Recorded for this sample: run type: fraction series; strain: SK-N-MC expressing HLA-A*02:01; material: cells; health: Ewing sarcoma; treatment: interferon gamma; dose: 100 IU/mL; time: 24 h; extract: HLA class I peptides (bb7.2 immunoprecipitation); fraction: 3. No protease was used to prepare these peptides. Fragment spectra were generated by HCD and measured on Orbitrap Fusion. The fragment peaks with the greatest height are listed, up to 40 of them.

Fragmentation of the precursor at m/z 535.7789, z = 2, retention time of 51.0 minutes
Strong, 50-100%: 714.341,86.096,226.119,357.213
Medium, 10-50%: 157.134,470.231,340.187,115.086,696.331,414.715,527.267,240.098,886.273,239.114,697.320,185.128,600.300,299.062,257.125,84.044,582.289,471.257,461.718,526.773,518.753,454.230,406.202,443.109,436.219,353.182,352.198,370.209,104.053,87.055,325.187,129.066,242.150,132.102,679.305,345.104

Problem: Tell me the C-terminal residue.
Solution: L/I (leucine or isoleucine).

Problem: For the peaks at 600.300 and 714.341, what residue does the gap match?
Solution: gap=114.041; residue=asparagine (N); residue mass=114.043

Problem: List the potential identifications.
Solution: QQITENPQL [confident, 99%]

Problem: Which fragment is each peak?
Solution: 84.044 is imm. E-H2O, 86.096 is imm. L/I, 87.055 is imm. N, 132.102 is y1, 226.119 is internal PQ, 239.114 is b2-H2O, 240.098 is b2-NH3, 242.150 is y2-H2O, 257.125 is b2, 340.187 is y3-NH3, 352.198 is b3-H2O, 353.182 is b3-NH3, 357.213 is y3, 370.209 is b3, 454.230 is b4-NH3, 471.257 is b4, 526.773 is parent-H2O++, 527.267 is parent-NH3++, 582.289 is b5-H2O, 600.300 is b5, 696.331 is b6-H2O, 697.320 is b6-NH3, 714.341 is b6

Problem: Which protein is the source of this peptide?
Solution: Ubiquilin-1 (UBQLN1, Q9UMX0), residues 382 to 390; number of other genes with the same peptide: 1.

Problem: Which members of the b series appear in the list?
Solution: b2, b3, b4, b5 and b6.